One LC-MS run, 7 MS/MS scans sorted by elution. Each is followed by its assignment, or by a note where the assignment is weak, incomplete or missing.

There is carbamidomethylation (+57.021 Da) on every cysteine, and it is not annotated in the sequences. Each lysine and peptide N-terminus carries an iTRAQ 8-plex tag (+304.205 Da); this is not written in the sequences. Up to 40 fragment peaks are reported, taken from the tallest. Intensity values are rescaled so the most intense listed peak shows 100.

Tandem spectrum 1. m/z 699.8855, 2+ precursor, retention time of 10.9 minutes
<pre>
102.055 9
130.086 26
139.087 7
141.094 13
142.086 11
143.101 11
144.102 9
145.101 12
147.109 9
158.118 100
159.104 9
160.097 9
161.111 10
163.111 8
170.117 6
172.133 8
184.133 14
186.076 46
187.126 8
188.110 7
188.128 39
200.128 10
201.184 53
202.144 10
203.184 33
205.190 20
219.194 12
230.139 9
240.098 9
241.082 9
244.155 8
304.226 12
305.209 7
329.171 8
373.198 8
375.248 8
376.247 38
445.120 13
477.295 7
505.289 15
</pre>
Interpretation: AEQEEGK - good
Formula: C45[13C]14H99N15[15N]2O21
Bonds covered: 2 of 6
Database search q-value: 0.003
Fragment matches:
<pre>
102.055 9 imm E
130.086 26 ?
139.087 7 ?
141.094 13 ?
142.086 11 ?
143.101 11 ?
144.102 9 ?
145.101 12 ?
147.109 9 ?
158.118 100 ?
159.104 9 ?
160.097 9 ?
161.111 10 ?
163.111 8 ?
170.117 6 ?
172.133 8 ?
184.133 14 ?
186.076 46 ?
187.126 8 ?
188.110 7 ?
188.128 39 ?
200.128 10 ?
201.184 53 ?
202.144 10 ?
203.184 33 ?
205.190 20 ?
219.194 12 ?
230.139 9 ?
240.098 9 ?
241.082 9 ?
244.155 8 ?
304.226 12 ?
305.209 7 tag ion
329.171 8 ?
373.198 8 ?
375.248 8 ?
376.247 38 b1
445.120 13 ?
477.295 7 a2
505.289 15 b2
</pre>

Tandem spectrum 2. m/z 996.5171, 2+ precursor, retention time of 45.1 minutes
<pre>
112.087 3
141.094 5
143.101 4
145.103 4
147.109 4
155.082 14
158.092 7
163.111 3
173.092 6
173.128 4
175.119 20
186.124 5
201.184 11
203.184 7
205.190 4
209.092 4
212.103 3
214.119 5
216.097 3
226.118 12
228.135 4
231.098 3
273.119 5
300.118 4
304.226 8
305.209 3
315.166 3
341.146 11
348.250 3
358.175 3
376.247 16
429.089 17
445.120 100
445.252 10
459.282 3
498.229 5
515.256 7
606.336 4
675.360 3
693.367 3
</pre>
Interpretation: ATESLNVATASQPGADR - good
Formula: C75[13C]7H138N25[15N]O31
Bonds covered: 5 of 16
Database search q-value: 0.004
Fragment matches:
<pre>
112.087 3 imm R-NH3
141.094 5 ?
143.101 4 ?
145.103 4 ?
147.109 4 ?
155.082 14 ?
158.092 7 y1-NH3
163.111 3 ?
173.092 6 ?
173.128 4 ?
175.119 20 y1
186.124 5 ?
201.184 11 ?
203.184 7 ?
205.190 4 ?
209.092 4 ?
212.103 3 ?
214.119 5 ?
216.097 3 ?
226.118 12 internal-PGA
228.135 4 ?
231.098 3 ?
273.119 5 y2-NH3
300.118 4 ?
304.226 8 ?
305.209 3 tag ion
315.166 3 internal-SLN
341.146 11 internal-PGAD
348.250 3 a1
358.175 3 ?
376.247 16 b1
429.089 17 ?
445.120 100 ?
445.252 10 ?
459.282 3 b2-H2O
498.229 5 y5-NH3
515.256 7 y5
606.336 4 b3
675.360 3 b4-H2O
693.367 3 b4
</pre>

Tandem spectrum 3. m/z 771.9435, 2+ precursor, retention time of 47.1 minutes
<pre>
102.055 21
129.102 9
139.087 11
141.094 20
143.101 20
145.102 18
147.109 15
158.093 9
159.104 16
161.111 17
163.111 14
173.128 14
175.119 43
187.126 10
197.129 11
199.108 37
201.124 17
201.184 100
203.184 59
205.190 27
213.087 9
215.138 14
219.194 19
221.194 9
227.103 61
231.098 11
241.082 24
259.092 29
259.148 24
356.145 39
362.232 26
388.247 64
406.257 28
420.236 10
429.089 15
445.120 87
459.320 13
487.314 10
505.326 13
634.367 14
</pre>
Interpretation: TVEEELSK - good
Formula: C53[13C]14H115N15[15N]2O23
Bonds covered: 3 of 7
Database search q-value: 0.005
Fragment matches:
<pre>
102.055 21 imm E
129.102 9 ?
139.087 11 ?
141.094 20 ?
143.101 20 ?
145.102 18 ?
147.109 15 ?
158.093 9 ?
159.104 16 ?
161.111 17 ?
163.111 14 ?
173.128 14 ?
175.119 43 ?
187.126 10 ?
197.129 11 ?
199.108 37 ?
201.124 17 ?
201.184 100 ?
203.184 59 ?
205.190 27 ?
213.087 9 ?
215.138 14 ?
219.194 19 ?
221.194 9 ?
227.103 61 ?
231.098 11 ?
241.082 24 ?
259.092 29 ?
259.148 24 ?
356.145 39 ?
362.232 26 ?
388.247 64 ?
406.257 28 b1
420.236 10 ?
429.089 15 ?
445.120 87 ?
459.320 13 ?
487.314 10 b2-H2O
505.326 13 b2
634.367 14 b3
</pre>

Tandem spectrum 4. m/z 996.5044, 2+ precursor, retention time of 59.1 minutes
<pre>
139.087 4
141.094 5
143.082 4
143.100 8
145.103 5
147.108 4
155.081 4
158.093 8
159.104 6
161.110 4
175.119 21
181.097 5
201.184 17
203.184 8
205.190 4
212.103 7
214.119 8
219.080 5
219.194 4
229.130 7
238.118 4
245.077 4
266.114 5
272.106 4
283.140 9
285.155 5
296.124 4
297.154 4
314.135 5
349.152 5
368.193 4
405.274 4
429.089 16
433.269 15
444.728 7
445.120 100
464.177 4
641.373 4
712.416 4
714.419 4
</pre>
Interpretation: QGPTDEAQM[+15.9949]AAAAALAR - tentative
Fragment matches:
<pre>
139.087 4 ?
141.094 5 ?
143.082 4 ?
143.100 8 ?
145.103 5 ?
147.108 4 ?
155.081 4 ?
158.093 8 y1-NH3
159.104 6 ?
161.110 4 ?
175.119 21 y1
181.097 5 ?
201.184 17 ?
203.184 8 ?
205.190 4 ?
212.103 7 ?
214.119 8 ?
219.080 5 ?
219.194 4 ?
229.130 7 y2-NH3
238.118 4 ?
245.077 4 ?
266.114 5 ?
272.106 4 ?
283.140 9 ?
285.155 5 ?
296.124 4 ?
297.154 4 ?
314.135 5 ?
349.152 5 ?
368.193 4 ?
405.274 4 a1
429.089 16 ?
433.269 15 b1
444.728 7 ?
445.120 100 ?
464.177 4 ?
641.373 4 ?
712.416 4 ?
714.419 4 y8
</pre>

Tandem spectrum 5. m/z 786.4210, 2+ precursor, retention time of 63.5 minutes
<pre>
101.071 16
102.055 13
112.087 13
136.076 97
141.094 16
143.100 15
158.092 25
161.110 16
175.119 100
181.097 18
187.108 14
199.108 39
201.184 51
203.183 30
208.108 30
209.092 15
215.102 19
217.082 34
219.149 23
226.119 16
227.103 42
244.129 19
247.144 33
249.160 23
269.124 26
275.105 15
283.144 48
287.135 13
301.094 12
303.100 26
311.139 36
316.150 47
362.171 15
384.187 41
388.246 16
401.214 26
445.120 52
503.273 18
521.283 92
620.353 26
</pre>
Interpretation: TDVFYLQPER - good
Formula: C65[13C]7H110N17[15N]O21
Bonds covered: 4 of 9
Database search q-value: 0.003
Fragment matches:
<pre>
101.071 16 imm Q
102.055 13 imm E
112.087 13 imm R-NH3
136.076 97 imm Y
141.094 16 ?
143.100 15 ?
158.092 25 y1-NH3
161.110 16 ?
175.119 100 y1
181.097 18 ?
187.108 14 ?
199.108 39 ?
201.184 51 ?
203.183 30 ?
208.108 30 ?
209.092 15 ?
215.102 19 ?
217.082 34 ?
219.149 23 ?
226.119 16 ?
227.103 42 ?
244.129 19 ?
247.144 33 ?
249.160 23 ?
269.124 26 ?
275.105 15 ?
283.144 48 ?
287.135 13 y2-NH3
301.094 12 ?
303.100 26 ?
311.139 36 ?
316.150 47 ?
362.171 15 internal-DVF
384.187 41 y3-NH3
388.246 16 ?
401.214 26 y3
445.120 52 ?
503.273 18 b2-H2O
521.283 92 b2
620.353 26 b3
</pre>

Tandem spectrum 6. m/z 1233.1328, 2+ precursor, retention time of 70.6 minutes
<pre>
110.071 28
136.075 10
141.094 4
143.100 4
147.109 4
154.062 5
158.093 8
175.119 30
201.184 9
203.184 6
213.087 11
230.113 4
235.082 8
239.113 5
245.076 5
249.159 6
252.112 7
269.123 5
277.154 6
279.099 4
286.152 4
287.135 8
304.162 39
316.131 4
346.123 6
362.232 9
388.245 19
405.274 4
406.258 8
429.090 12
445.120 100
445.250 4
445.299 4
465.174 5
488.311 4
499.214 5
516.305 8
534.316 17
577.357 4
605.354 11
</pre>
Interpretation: TQAVFNHTEDYILLPDER - good
Formula: C103[13C]7H169N28[15N]O35
Bonds covered: 5 of 17
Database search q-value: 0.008
Fragment matches:
<pre>
110.071 28 imm H
136.075 10 imm Y
141.094 4 ?
143.100 4 ?
147.109 4 ?
154.062 5 ?
158.093 8 y1-NH3
175.119 30 y1
201.184 9 ?
203.184 6 ?
213.087 11 internal-PD
230.113 4 ?
235.082 8 ?
239.113 5 internal-HT
245.076 5 internal-ED
249.159 6 internal-YI-CO
252.112 7 internal-NH
269.123 5 ?
277.154 6 internal-YI
279.099 4 internal-DY
286.152 4 y2-H2O
287.135 8 y2-NH3
304.162 39 y2
316.131 4 ?
346.123 6 internal-TED
362.232 9 ?
388.245 19 ?
405.274 4 ?
406.258 8 b1
429.090 12 ?
445.120 100 ?
445.250 4 ?
445.299 4 ?
465.174 5 ?
488.311 4 ?
499.214 5 y4-NH3
516.305 8 b2-H2O
534.316 17 b2
577.357 4 a3
605.354 11 b3
</pre>

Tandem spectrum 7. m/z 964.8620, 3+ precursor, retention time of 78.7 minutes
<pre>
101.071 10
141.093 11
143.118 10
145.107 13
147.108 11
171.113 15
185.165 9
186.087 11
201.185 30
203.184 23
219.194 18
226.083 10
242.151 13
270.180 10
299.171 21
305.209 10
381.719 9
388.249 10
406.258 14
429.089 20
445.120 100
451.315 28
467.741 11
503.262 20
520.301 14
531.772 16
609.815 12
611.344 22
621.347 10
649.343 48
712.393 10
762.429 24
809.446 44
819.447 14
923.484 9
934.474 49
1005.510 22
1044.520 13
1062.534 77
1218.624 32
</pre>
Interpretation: TNELGDAGVGLVLQGLQNPTCK - firm
Formula: C110[13C]14H210N34[15N]2O40S
Bonds covered: 14 of 21
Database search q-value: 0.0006
Fragment matches:
<pre>
101.071 10 imm Q
141.093 11 ?
143.118 10 internal-LG-CO
145.107 13 ?
147.108 11 ?
171.113 15 internal-LG
185.165 9 ?
186.087 11 internal-QG
201.185 30 ?
203.184 23 ?
219.194 18 ?
226.083 10 ?
242.151 13 internal-LQ
270.180 10 internal-VGL
299.171 21 internal-LQG
305.209 10 tag ion
381.719 9 ?
388.249 10 ?
406.258 14 b1
429.089 20 ?
445.120 100 ?
451.315 28 y1
467.741 11 ?
503.262 20 ?
520.301 14 b2
531.772 16 ?
609.815 12 ?
611.344 22 y2
621.347 10 a3
649.343 48 b3
712.393 10 y3
762.429 24 b4
809.446 44 y4
819.447 14 b5
923.484 9 y5
934.474 49 b6
1005.510 22 b7
1044.520 13 b8-H2O
1062.534 77 b8
1218.624 32 b10
</pre>

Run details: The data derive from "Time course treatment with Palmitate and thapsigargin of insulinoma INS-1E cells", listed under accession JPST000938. Sample species: Rattus rattus. Recorded for this sample: material: INS-1E insulinoma cells; strain: INS-1E. Digestion: trypsin. Acquisition details: instrument LTQ Orbitrap Velos, fragmentation HCD.